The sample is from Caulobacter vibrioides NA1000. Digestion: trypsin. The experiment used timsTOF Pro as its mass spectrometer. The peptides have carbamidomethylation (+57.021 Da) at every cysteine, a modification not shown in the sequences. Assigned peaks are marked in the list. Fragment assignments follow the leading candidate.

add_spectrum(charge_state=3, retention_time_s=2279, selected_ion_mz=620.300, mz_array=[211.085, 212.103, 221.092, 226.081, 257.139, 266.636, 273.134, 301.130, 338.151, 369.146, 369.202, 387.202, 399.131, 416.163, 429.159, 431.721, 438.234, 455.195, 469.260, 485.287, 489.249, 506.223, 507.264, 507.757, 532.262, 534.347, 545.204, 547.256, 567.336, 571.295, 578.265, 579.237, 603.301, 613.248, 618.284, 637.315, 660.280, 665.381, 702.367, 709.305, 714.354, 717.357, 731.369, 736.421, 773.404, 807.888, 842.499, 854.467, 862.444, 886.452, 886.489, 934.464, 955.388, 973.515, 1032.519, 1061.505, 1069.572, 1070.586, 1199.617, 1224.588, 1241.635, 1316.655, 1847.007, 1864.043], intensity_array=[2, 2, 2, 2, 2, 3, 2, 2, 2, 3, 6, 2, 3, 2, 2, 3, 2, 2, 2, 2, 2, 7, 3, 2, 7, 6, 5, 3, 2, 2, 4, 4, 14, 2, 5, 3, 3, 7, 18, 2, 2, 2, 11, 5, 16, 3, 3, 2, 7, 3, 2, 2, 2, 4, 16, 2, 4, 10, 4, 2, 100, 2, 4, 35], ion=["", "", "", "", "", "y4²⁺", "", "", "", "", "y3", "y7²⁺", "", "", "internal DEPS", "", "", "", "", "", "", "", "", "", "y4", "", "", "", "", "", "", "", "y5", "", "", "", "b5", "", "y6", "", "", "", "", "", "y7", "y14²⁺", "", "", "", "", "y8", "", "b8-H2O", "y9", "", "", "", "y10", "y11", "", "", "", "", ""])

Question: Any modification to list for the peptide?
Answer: Negative.

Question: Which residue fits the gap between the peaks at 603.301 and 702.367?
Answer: Observed 99.066, residue mass 99.068, matched to valine (V).

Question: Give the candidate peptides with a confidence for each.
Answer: MLNWDEPSIAVAYGHR 99%

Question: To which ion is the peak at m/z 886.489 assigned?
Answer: m/z 886.489 is due to y8, that is, the last 8 residues (IAVAYGHR), charge 1+.

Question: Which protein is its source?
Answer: Cytosine-specific methyltransferase (CCNA_01085, A0A0H3C5I3), residues 252 to 267.

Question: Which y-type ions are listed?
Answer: y3, y4, y5, y6, y7, y8, y9, y10, y11 and y14.